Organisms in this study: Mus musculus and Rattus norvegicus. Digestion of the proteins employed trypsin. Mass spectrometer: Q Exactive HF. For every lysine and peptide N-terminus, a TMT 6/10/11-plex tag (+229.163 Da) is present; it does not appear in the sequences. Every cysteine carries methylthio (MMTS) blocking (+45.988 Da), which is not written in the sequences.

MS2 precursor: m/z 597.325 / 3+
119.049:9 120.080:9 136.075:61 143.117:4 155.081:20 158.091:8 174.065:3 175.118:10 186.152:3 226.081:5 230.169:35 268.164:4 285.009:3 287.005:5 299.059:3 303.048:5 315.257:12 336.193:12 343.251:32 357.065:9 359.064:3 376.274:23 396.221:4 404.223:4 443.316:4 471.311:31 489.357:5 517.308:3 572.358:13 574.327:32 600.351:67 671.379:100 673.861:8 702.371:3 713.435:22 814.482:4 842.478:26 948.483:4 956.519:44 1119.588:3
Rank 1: LQELENYPGIQTR [firm]
Calculated mass: 1788.9573 Da; Share of listed intensity explained: 85%; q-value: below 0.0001; Organism: Rattus norvegicus; Neutral mass: 1788.953 Da
Matched peaks:
119.049 9 n/a
120.080 9 n/a
136.075 61 immonium Y
143.117 4 n/a
155.081 20 internal PG
158.091 8 y1-NH3
174.065 3 n/a
175.118 10 y1
186.152 3 n/a
226.081 5 n/a
230.169 35 cleaved tag
268.164 4 internal PGI
285.009 3 n/a
287.005 5 n/a
299.059 3 n/a
303.048 5 n/a
315.257 12 a1
336.193 12 y6 2+
343.251 32 b1
357.065 9 n/a
359.064 3 n/a
376.274 23 n/a
396.221 4 internal PGIQ
404.223 4 y3
443.316 4 a2
471.311 31 b2
489.357 5 n/a
517.308 3 y4
572.358 13 a3
574.327 32 y5
600.351 67 b3
671.379 100 y6
673.861 8 n/a
702.371 3 n/a
713.435 22 b4
814.482 4 a5
842.478 26 b5
948.483 4 y8
956.519 44 b6
1119.588 3 b7